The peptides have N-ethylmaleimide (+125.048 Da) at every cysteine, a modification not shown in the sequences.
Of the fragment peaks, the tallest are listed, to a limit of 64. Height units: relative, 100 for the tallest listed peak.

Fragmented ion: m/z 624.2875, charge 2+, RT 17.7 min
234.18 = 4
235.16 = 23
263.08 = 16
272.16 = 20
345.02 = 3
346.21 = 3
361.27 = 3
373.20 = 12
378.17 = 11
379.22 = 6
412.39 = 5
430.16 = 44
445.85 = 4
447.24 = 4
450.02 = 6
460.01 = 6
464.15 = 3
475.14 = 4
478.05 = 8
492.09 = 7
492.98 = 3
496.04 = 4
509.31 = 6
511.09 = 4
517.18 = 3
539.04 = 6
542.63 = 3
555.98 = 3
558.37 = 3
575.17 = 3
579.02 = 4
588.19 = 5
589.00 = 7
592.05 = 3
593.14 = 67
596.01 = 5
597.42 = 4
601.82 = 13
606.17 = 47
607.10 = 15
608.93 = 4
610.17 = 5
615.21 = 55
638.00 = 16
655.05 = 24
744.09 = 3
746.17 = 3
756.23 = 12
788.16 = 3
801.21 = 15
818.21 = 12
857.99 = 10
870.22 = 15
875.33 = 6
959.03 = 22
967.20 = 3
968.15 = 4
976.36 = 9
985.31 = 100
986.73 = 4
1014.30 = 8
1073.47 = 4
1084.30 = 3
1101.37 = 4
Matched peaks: a_2 = 235.16; b_2 = 263.08; y_2 = 272.16; y_3 = 373.20; b_3 = 378.17; y_4 = 430.16; a_4 = 464.15; b_4-17 = 475.14; b_4 = 492.09; y_5-18 = 575.17; y_5 = 593.14; prec-18^2+ = 615.21; b_5-17 = 638.00; b_5 = 655.05; y_6 = 756.23; b_6-17 = 801.21; b_6 = 818.21; y_7 = 870.22; b_7 = 875.33; b_8 = 976.36; y_8 = 985.31; b_9 = 1073.47; y_9 = 1084.30
Ranked matches:
1. YVDNYYGTPR [99%]
Elemental formula: C57H78N14O18; Explained intensity: 64%; Bond coverage: 9 of 9; Order not shown by the fragments: none

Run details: For digestion, trypsin was used. Acquired on Orbitrap Fusion Lumos with CID. Fragment masses are of low resolution, good to about 0.5 m/z.